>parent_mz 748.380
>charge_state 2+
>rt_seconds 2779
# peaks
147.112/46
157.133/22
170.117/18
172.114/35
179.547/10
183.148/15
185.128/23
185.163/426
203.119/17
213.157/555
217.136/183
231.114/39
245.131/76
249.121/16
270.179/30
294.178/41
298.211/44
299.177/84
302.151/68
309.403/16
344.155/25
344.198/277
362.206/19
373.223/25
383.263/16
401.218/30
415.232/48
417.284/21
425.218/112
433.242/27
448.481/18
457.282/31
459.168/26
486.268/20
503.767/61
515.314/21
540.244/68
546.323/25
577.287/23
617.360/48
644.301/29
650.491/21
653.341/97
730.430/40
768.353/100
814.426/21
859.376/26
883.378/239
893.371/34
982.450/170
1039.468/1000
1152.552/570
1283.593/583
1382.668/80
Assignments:
147.112 → y1
294.178 → y2
425.218 → y3
540.244 → y4
768.353 → y6
883.378 → y7
982.450 → y8
1039.468 → y9
1152.552 → y10
1283.593 → y11
1382.668 → y12
213.157 → b2
344.198 → b3
457.282 → b4
185.163 → a2
203.119 → internal VM-CO
217.136 → internal ML-CO
231.114 → internal VM
245.131 → internal ML
270.179 → internal LGV
302.151 → internal MLG
401.218 → internal VMLG
459.168 → internal DDLD
Suggested sequence: IVMLGVDDLDMFK 99%
Theoretical neutral mass: 1494.7462 Da | Matched intensity: 83% | Bonds covered: 11 of 12 | Precursor neutral mass: 1494.745 Da | Cleavage: one end was not made by the enzyme

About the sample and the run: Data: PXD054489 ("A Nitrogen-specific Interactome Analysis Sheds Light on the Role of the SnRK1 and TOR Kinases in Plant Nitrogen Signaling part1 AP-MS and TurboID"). Taxonomy: Arabidopsis thaliana. Conditions of this sample: strain: PSB-D cell culture; material: cell suspension culture cells. The proteins underwent trypsin digestion. Instrument: Q Exactive.